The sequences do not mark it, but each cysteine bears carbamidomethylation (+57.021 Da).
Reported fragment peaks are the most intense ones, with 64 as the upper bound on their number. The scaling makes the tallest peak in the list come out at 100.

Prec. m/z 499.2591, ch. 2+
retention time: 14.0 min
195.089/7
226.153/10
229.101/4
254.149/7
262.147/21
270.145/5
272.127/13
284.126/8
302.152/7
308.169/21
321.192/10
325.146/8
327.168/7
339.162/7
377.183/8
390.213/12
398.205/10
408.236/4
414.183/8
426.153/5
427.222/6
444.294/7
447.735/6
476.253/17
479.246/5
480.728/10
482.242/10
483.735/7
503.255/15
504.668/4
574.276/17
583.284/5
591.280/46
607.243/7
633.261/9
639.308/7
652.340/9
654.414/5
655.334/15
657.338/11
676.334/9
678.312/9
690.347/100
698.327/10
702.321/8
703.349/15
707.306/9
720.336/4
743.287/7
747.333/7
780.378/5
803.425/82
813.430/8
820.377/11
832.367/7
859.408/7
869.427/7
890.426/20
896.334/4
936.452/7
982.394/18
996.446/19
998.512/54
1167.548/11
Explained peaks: b_2 (195.089); y_2 (262.147); b_3 (308.169); y_3 (377.183); y_4 (476.253); y_5 (591.280); y_6 (690.347); y_7 (803.425)
Peptide candidates:
#1 GHIVDVDSR: 0.99
Calculated mass: 996.4989 Da; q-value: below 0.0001; Source protein: Putative redox protein (SAMN05444388_101443, A0A1M5GJK2); Organism: Flavobacterium johnsoniae; Residues whose order the peaks leave open: G1-H2, S8-R9

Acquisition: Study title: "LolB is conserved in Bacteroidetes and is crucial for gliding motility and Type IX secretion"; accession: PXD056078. Source species: Flavobacterium johnsoniae. The digestion used trypsin. What were the spectra measured on? timsTOF Pro.